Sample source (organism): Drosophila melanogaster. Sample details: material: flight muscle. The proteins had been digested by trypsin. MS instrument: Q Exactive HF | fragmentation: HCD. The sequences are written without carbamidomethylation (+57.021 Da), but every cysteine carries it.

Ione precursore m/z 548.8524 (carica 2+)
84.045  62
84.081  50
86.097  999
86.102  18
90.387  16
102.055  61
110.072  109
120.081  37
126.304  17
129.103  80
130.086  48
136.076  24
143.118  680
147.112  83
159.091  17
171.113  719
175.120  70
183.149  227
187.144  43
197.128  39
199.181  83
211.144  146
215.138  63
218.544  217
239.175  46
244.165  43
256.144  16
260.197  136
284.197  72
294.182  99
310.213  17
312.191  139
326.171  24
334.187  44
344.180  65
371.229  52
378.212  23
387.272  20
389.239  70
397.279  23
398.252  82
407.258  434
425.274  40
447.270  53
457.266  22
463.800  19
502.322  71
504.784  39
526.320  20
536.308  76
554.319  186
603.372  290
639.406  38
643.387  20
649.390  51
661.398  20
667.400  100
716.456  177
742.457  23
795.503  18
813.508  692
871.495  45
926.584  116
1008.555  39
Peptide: AVLPLTIELK
Reliability: almost certain
Formula: C52H93N11O14 | Calculated monoisotopic mass: 1095.6903 Da | Error: -0.1 ppm | Matched intensity: 83% | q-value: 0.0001 | Order not fixed by the main ion series: A1-V2
Interpreted peaks: 84.05 -> immonium E-18, 84.08 -> immonium K-17, 86.10 -> immonium L/I, 102.06 -> immonium E, 129.10 -> y1-18, 130.09 -> y1-17, 143.12 -> a2, 147.11 -> y1, 171.11 -> b2, 183.15 -> int(LP-28), 187.14 -> int(LT-28), 197.13 -> int(LT-18), 211.14 -> int(LP), 215.14 -> int(LT), 260.20 -> y2, 284.20 -> b3, 294.18 -> int(PLT-18), 310.21 -> int(VLP), 312.19 -> int(PLT), 326.17 -> int(TIE-18), 344.18 -> int(TIE), 371.23 -> y3-18, 389.24 -> y3, 398.25 -> y7-18^2, 407.26 -> y7^2, 425.27 -> int(LPLT), 457.27 -> int(LTIE), 463.80 -> y8^2, 502.32 -> y4, 554.32 -> int(PLTIE), 603.37 -> y5, 667.40 -> int(PLTIEL), 716.46 -> y6, 795.50 -> y7-18, 813.51 -> y7, 926.58 -> y8